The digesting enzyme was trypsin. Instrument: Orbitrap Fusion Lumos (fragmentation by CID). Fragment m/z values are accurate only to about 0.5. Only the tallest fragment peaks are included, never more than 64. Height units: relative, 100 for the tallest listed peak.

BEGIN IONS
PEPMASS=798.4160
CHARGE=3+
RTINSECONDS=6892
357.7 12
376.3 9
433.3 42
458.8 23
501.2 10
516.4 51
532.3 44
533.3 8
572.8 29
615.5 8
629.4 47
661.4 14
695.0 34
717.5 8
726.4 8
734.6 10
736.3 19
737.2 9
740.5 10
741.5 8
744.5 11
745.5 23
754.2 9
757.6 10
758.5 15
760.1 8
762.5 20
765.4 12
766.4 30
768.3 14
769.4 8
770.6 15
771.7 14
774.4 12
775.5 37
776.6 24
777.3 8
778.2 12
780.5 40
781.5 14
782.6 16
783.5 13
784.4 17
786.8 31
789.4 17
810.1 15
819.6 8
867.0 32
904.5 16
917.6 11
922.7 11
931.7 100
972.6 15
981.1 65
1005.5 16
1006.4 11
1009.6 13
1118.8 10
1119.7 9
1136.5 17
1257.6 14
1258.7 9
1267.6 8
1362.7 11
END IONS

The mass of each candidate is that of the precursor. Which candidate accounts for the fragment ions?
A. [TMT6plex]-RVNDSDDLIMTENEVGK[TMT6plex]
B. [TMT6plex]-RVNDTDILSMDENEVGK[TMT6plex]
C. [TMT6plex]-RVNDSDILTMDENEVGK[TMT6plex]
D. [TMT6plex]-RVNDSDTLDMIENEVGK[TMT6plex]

Chosen: A ([TMT6plex]-RVNDSDDLIMTENEVGK[TMT6plex]).

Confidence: 0.99
Peak assignments:
357.7: b4(2+)
376.3: y1
433.3: y2
458.8: b6(2+)
516.4: b7(2+)
532.3: y3
533.3: y3 13C
572.8: b8(2+)
629.4: b9(2+)
661.4: y4
695.0: b10(2+)
736.3: b11-18(2+)
745.5: b11(2+)
775.5: y5
776.6: y5 13C
784.4: b5-17
810.1: b12(2+)
867.0: b13(2+)
904.5: y6
922.7: b14-18(2+)
931.7: b14(2+)
981.1: b15(2+)
1005.5: y7
1006.4: y7 13C
1009.6: b16(2+)
1136.5: y8
1257.6: b9
1258.7: b9 13C
1362.7: y10